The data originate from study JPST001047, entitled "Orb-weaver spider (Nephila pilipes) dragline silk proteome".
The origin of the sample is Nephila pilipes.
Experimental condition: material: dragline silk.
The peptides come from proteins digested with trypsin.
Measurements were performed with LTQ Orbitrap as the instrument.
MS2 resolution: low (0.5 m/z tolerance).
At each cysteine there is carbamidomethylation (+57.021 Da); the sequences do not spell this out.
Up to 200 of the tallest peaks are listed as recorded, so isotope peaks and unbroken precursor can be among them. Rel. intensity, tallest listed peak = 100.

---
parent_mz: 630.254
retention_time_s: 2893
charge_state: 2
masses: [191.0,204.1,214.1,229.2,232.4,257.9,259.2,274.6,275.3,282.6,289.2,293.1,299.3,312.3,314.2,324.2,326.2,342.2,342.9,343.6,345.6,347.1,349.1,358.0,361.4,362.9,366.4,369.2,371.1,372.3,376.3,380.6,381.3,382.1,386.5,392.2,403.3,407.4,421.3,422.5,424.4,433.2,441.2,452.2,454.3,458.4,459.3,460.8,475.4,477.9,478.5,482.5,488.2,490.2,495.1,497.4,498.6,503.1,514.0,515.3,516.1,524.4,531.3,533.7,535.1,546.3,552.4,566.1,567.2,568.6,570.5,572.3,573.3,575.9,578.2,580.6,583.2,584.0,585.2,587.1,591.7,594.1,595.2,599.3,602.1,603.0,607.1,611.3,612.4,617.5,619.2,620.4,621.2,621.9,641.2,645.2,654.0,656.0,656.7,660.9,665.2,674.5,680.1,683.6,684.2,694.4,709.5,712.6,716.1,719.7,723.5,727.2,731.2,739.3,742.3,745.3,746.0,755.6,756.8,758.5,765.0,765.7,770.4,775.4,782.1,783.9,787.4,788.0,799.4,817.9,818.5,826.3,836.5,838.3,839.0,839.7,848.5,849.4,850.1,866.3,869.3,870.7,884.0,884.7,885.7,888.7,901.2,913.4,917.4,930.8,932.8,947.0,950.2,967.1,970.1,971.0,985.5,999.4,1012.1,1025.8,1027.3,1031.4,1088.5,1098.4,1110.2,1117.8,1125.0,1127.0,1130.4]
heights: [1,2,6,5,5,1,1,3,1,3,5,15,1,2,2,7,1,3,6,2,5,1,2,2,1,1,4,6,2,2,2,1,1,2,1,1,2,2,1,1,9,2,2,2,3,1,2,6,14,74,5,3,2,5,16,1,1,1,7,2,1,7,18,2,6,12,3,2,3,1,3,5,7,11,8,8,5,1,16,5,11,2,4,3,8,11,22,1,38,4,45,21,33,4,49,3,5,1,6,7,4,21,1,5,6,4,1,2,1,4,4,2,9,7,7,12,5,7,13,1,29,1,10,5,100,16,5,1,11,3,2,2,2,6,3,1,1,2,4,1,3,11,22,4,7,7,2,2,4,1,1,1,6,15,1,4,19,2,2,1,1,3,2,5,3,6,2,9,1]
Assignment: VEFNEYGQCN (confidence 99%)
Mods: only the fixed ones | Formula: C53H74N14O20S | Order taken from the database: V1-F3, N4-E5, G7-Q8
Peaks accounted for: b6 (782.1) | y4 (477.9) | y5 (641.2) | b5 (619.2) | p-H2O^2+ (621.2) | b6-NH3 (765.0) | y7 (884.0) | b8 (967.1) | b9 (1127.0) | b5-NH3 (602.1) | b8-NH3 (950.2) | b9-NH3 (1110.2) | b3-H2O (358.0)